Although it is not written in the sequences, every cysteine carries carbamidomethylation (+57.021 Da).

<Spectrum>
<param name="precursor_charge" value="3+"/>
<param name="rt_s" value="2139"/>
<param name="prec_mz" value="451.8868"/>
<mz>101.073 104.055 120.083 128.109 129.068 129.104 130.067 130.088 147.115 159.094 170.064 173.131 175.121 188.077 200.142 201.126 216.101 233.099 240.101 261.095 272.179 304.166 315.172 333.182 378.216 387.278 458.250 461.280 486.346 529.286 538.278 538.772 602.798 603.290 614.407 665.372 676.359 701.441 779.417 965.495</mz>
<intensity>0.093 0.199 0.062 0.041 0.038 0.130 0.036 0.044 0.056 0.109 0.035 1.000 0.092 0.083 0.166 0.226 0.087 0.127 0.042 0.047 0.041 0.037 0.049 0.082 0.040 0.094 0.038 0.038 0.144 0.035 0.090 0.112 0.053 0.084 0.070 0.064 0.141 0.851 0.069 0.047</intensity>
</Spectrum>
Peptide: MEQWNGFKGEK
Chance of being right: 99%
Mods: none
Chemical formula: C60H88N16O18S
Calculated monoisotopic mass: 1352.6183 Da
Precursor mass error: +14.9 ppm
Explained intensity: 32%
Bond coverage: 7 of 10
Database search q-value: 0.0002
From protein: Formate acetyltransferase (pflB, A0AAW8RFT6)
Ions assigned:
ion	m/z
Q immonium	101.073
M immonium	104.055
F immonium	120.083
y1-H2O	129.104
y1-NH3	130.088
y1	147.115
W immonium	159.094
a2	233.099
b2	261.095
y3-H2O	315.172
y3	333.182
y4	461.280
y9-H2O^2+	538.278
y9-NH3^2+	538.772
y10-H2O^2+	602.798
y10-NH3^2+	603.290
y6	665.372
y7	779.417
y8	965.495
Probable co-eluting peptide: TVSQVVLR, charge 2, m/z 451.28; its peaks: y1 175.121, b2 201.126, y3 387.278, y4 486.346, y5 614.407, y6 701.441

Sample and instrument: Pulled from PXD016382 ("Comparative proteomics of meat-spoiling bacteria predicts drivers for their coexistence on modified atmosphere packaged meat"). Protein digestion was performed with trypsin. Fragmentation by HCD; spectra measured on Q Exactive HF-X.